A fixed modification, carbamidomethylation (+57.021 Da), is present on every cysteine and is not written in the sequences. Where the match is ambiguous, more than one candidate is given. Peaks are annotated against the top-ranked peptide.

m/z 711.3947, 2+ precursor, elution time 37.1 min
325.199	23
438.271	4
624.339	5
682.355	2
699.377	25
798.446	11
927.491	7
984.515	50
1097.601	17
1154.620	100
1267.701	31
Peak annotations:
ion	m/z
y8	984.515
y9 +I	1097.601
y10 +G	1154.620
b5	438.271
Peptide: VAPGIETYM[+15.9949]ILAK - probable, 90%
Theoretical neutral mass: 1420.7636 Da; Precursor mass error: +7.9 ppm; Bonds covered: 3 of 12; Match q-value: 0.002; From protein: Pentatricopeptide repeat-containing protein At3g60960, mitochondrial (At3g60960, Q9LEX6); Protein positions: 156-168; Neutral mass: 1420.775 Da; Order taken from the database: V1-P3, E6-K13

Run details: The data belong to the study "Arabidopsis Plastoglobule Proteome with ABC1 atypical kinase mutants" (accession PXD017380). The sample material stems from Arabidopsis thaliana. Conditions of this sample: strain: Col-0; time: 2.5 weeks growth; medium: soil, 16 hour photoperiod. Cleaved with trypsin. These spectra were measured on Q Exactive.